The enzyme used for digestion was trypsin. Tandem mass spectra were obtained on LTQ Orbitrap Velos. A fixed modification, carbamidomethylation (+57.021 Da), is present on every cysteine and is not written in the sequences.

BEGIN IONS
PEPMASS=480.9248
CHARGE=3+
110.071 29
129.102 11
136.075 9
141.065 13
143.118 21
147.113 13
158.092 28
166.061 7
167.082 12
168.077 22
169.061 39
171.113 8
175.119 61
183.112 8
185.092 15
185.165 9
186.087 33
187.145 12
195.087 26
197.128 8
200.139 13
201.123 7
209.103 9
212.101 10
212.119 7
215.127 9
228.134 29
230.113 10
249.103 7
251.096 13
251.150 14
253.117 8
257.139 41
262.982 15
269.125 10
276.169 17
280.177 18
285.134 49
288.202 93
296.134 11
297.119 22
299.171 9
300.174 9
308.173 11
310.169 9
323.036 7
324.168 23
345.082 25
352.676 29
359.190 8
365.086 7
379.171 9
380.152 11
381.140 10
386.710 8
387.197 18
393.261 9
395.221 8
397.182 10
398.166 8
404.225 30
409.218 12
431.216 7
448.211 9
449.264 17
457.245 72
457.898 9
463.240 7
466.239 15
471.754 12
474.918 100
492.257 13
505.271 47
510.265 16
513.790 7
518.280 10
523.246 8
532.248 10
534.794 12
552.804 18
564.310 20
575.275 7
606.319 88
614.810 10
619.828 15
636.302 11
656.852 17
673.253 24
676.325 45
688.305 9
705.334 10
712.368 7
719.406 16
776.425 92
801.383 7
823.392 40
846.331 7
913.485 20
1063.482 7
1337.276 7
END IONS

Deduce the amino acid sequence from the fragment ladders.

Charge 3+ and m/z 480.9248 put the neutral mass of the precursor at 1439.753 Da.

The y ions, taken from the C-terminus, build up from water plus a proton (19.018):
y1 175.119: +156.101 = R
y2 276.169: +101.050 = T
y3 404.225: +128.056 = Q
y4 505.271: +101.046 = T
y5 606.319: +101.048 = T
y6 719.406: +113.087 = L/I
y7 776.425: +57.019 = G
y8 913.485: +137.060 = H
Difference between MH+ and the last y ion: 527.27 = an open gap

Result: (527.27 Da)HGLTTQTR, incomplete where a mass is shown. I and L are not distinguished.

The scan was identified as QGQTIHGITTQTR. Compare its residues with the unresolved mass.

QGQTI weighs 527.270, for the gap of 527.27.
The peptide's calculated mass is 1439.748 Da.

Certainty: very strong
Annotated peaks:
110.07  immonium H
143.12  int. GI-CO
158.09  a2
168.08  b2-H2O
169.06  b2-NH3
171.11  int. GI
175.12  y1
186.09  b2
195.09  int. HG
212.10  int. QT-H2O
230.11  int. QT
251.15  int. IH
276.17  y2
296.13  b3-H2O
297.12  b3-NH3
308.17  int. IHG
324.17  b6-H2O^2
352.68  b7-H2O^2
387.20  y3-NH3
397.18  b4-H2O
398.17  b4-NH3
404.23  y3
409.22  b8-H2O^2
457.25  y8^2
474.92  prec-H2O^3
505.27  y4
510.27  b5-H2O
513.79  y9^2
564.31  y10^2
606.32  y5
619.83  y11-NH3^2
656.85  y12^2
705.33  b7-NH3
719.41  y6
776.43  y7
913.49  y8